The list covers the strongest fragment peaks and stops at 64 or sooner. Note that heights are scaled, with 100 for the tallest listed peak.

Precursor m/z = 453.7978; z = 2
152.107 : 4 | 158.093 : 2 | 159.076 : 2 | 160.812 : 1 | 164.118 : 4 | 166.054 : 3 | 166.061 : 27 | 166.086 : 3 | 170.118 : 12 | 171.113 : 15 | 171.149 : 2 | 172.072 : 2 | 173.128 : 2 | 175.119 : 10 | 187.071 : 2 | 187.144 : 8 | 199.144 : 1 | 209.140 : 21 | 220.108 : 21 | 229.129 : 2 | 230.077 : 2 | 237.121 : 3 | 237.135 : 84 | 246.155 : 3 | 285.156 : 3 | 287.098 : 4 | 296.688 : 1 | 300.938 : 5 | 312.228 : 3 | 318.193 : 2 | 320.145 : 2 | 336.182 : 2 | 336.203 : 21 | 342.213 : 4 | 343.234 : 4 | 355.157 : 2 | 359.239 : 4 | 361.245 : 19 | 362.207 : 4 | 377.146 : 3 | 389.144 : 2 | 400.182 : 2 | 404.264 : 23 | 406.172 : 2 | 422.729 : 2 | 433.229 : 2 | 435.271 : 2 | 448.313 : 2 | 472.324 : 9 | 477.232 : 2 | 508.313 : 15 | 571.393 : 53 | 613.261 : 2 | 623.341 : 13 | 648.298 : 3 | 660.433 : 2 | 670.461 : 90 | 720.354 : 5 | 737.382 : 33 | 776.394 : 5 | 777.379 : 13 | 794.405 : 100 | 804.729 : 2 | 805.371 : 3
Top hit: VHVVILAR
Est. probability: 99%
Mods: none | Monoisotopic mass: 905.5811 Da | Precursor error: -0.0 ppm | Matched intensity: 48% | Bond coverage: 7 of 7 | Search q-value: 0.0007 | Order not shown by the fragments: none
What each peak is:
- 670.461: y6
- 237.135: b2
- 571.393: y5
- 404.264: y7++
- 209.140: a2
- 336.203: b3
- 175.119: y1
- 472.324: y4
- 342.213: y3-NH3
- 359.239: y3
- 312.228: VVI internal
- 246.155: y2
- 318.193: b3-H2O
- 435.271: b4
- 229.129: y2-NH3
- 158.093: y1-NH3
- 171.149: VV-CO internal
- 199.144: VV internal

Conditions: Proteome-wide survey of lysine lactylation in the necrotrophic plant pathogen Botrytis cinerea. Mycelial proteins from a pooled set of cultures were digested, lactylated peptides were enriched with a pan anti-lactyllysine antibody and identified by LC-MS/MS; there is no comparison between conditions. Proteolysis: trypsin. Acquisition details: instrument Q Exactive HF, fragmentation HCD.